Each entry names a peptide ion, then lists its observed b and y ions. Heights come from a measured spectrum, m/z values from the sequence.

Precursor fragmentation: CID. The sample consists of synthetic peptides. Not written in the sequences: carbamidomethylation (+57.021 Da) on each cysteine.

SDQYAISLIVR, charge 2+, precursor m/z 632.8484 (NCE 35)
203.066 200 "b2"
274.187 2100 "y2"
331.125 1100 "b3"
387.271 3401 "y3"
494.188 2600 "b4"
500.355 2800 "y4"
531.819 3000 "y9^2"
565.225 3701 "b5"
587.388 10000 "y5"
589.332 300 "y10^2"
678.309 5498 "b6"
700.472 6299 "y6"
765.341 1700 "b7"
771.509 5498 "y7"
878.425 1400 "b8"
934.572 3301 "y8"
991.509 2300 "b9"
1062.631 200 "y9"
1090.578 1500 "b10"

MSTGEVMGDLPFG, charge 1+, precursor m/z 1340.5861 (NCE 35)
548.271 300 "y5"
605.260 400 "b6"
736.300 1600 "b7"
793.322 200 "b8"
835.402 500 "y8"
908.349 2100 "b9"
1021.433 10000 "b10"
1118.486 300 "b11"
1122.514 400 "y11"
1265.554 2300 "b12"

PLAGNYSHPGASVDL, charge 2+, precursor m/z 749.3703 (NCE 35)
247.129 200 "y2"
282.181 600 "b3"
339.203 300 "b4"
453.246 400 "b5"
469.230 100 "b9^2"
497.741 100 "b10^2"
504.266 200 "y5"
533.259 900 "b11^2"
561.288 200 "y6"
576.775 1100 "b12^2"
580.273 300 "y11^2"
608.783 900 "y12^2"
616.309 1000 "b6"
626.309 1500 "b13^2"
644.302 700 "y13^2"
658.341 5801 "y7"
683.823 10000 "b14^2"
700.844 3301 "y14^2"
703.341 800 "b7"
795.400 1100 "y8"
840.400 5000 "b8"
882.432 2100 "y9"
937.453 200 "b9"
994.474 600 "b10"
1045.495 1200 "y10"
1065.511 1100 "b11"
1152.543 300 "b12"
1159.538 500 "y11"
1216.559 1500 "y12"
1251.612 300 "b13"
1287.596 3000 "y13"
1400.680 100 "y14"

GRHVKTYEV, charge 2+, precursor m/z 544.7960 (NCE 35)
214.130 500 "b2"
247.129 700 "y2"
289.680 100 "b5^2"
351.189 600 "b3"
410.192 600 "y3"
421.735 2300 "b7^2"
438.235 500 "y7^2"
450.257 4199 "b4"
486.257 10000 "b8^2"
511.240 700 "y4"
578.352 4800 "b5"
639.335 1200 "y5"
679.400 1000 "b6"
738.403 300 "y6"
842.463 1700 "b7"
875.462 700 "y7"

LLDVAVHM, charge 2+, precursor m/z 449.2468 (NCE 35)
227.175 3201 "b2"
287.117 800 "y2"
342.202 1200 "b3"
374.721 300 "b7^2"
386.186 800 "y3"
392.705 200 "y7^2"
441.271 600 "b4"
457.223 1200 "y4"
512.308 500 "b5"
556.291 1100 "y5"
611.376 400 "b6"
671.318 10000 "y6"
748.435 400 "b7"
784.402 500 "y7"

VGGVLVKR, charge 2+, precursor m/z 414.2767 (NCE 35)
157.097 700 "b2"
175.119 1600 "y1"
214.119 2000 "b3"
258.187 600 "y4^2"
303.214 1400 "y2"
307.721 800 "y5^2"
313.187 2300 "b4"
327.221 1000 "b7^2"
336.232 4299 "y6^2"
364.742 10000 "y7^2"
402.282 3501 "y3"
426.271 800 "b5"
515.366 7402 "y4"
525.340 600 "b6"
614.435 500 "y5"
653.434 300 "b7"
671.456 1500 "y6"
728.478 1700 "y7"

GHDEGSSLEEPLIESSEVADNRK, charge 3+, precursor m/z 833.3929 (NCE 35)
292.109 300 "b6^2"
310.115 400 "b3"
351.698 100 "y6^2"
417.257 1200 "y3"
439.157 600 "b4"
496.179 200 "b5"
503.252 300 "y9^2"
532.284 400 "y4"
567.773 300 "y10^2"
569.736 200 "b11^2"
583.211 400 "b6"
603.321 800 "y5"
624.315 200 "y11^2"
626.278 100 "b12^2"
670.243 300 "b7"
680.857 200 "y12^2"
682.820 400 "b13^2"
702.389 700 "y6"
729.383 2300 "y13^2"
747.341 300 "b14^2"
783.327 700 "b8"
790.857 300 "b15^2"
793.905 1000 "y14^2"
858.426 1700 "y15^2"
898.895 100 "b17^2"
912.369 700 "b9"
914.968 1400 "y16^2"
918.464 400 "y8"
948.429 300 "b18^2"
958.484 2100 "y17^2"
983.947 200 "b19^2"
1002.000 1500 "y18^2"
1005.496 1000 "y9"
1030.511 4800 "y19^2"
1041.412 1899 "b10"
1095.032 3701 "y20^2"
1134.539 1200 "y10"
1152.546 10000 "y21^2"
1176.533 200 "b22^2"
1247.623 300 "y11"
1251.549 300 "b12"
1364.633 300 "b13"
1457.759 400 "y13"
1493.675 200 "b14"

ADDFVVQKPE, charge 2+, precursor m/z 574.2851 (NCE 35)
187.071 200 "b2"
245.113 3999 "y2"
302.098 700 "b3"
373.208 5298 "y3"
423.740 200 "y7^2"
449.167 1801 "b4"
452.232 400 "b8^2"
481.253 600 "y8^2"
500.759 500 "b9^2"
501.267 5400 "y4"
538.767 600 "y9^2"
548.235 6499 "b5"
600.335 10000 "y5"
647.304 3601 "b6"
699.404 3799 "y6"
775.362 4399 "b7"
846.472 800 "y7"
903.457 5498 "b8"
961.499 500 "y8"

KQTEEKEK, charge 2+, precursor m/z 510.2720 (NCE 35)
147.113 500 "y1"
244.129 300 "b4^2"
257.161 200 "b2"
276.155 4600 "y2"
331.671 500 "y5^2"
358.208 200 "b3"
372.698 700 "b6^2"
382.195 200 "y6^2"
404.250 1000 "y3"
437.219 800 "b7^2"
446.225 8799 "y7^2"
487.251 1400 "b4"
533.293 200 "y4"
616.294 1200 "b5"
662.336 3000 "y5"
744.389 3899 "b6"
763.383 200 "y6"
873.431 1700 "b7"
891.442 10000 "y7"

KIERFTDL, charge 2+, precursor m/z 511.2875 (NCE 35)
242.186 400 "b2"
247.129 700 "y2"
337.703 100 "b5^2"
348.177 200 "y3"
371.229 600 "b3"
388.227 1300 "b6^2"
445.740 10000 "b7^2"
495.245 400 "y4"
527.330 500 "b4"
651.346 1400 "y5"
674.398 500 "b5"
775.446 600 "b6"
780.389 7202 "y6"
890.473 400 "b7"
893.473 7100 "y7"

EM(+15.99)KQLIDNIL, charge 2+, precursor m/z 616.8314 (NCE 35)
245.186 1194 "y2"
277.085 448 "b2"
359.229 1045 "y3"
405.180 298 "b3"
437.721 298 "b7^2"
474.256 5522 "y4"
478.792 298 "y8^2"
494.742 3284 "b8^2"
533.239 1642 "b4"
551.284 10000 "b9^2"
552.310 7612 "y9^2"
587.340 4775 "y5"
646.323 895 "b5"
700.424 895 "y6"
759.407 3730 "b6"
828.483 298 "y7"
874.434 1343 "b7"
956.578 1045 "y8"
988.477 1194 "b8"
1101.561 149 "b9"